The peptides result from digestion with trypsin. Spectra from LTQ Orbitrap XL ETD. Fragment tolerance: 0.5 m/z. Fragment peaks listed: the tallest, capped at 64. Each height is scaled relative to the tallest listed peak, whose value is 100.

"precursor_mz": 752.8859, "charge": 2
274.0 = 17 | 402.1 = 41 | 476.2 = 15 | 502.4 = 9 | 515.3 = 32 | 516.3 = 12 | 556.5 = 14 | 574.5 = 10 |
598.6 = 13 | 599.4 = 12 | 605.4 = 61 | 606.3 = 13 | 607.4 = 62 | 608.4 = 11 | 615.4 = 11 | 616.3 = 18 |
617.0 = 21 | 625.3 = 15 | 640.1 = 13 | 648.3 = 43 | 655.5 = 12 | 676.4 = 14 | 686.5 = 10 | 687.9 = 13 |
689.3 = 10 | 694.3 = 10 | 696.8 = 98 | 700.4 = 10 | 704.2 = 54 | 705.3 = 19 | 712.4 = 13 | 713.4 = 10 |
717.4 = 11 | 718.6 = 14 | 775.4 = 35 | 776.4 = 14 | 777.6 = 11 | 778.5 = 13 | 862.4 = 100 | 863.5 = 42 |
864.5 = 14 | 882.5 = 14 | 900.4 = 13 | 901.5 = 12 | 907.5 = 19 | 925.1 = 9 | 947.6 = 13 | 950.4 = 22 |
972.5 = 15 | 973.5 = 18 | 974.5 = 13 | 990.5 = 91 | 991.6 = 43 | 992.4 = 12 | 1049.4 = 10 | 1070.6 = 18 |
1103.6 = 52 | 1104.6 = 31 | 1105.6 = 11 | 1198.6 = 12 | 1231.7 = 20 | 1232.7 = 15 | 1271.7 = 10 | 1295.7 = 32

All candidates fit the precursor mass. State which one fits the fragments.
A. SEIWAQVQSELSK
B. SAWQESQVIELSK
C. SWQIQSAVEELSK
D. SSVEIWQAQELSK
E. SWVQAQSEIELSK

Best fit: C
Looking at matched b and y ions, we get 3 for A, 4 for B, 14 for C, 8 for D and 8 for E.

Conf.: high
Peak annotations: 274.0 b2 | 402.1 b3 | 476.2 y4 | 515.3 b4 | 516.3 b4 isotope | 605.4 y5 | 606.3 y5 isotope | 616.3 y11^2 | 625.3 b5-H2O | 704.2 y6 | 705.3 y6 isotope | 712.4 b6-H2O | 775.4 y7 | 776.4 y7 isotope | 862.4 y8 | 863.5 y8 isotope | 882.5 b8-H2O | 900.4 b8 | 972.5 y9-H2O | 990.5 y9 | 991.6 y9 isotope | 1103.6 y10 | 1104.6 y10 isotope | 1231.7 y11 | 1232.7 y11 isotope | 1271.7 b11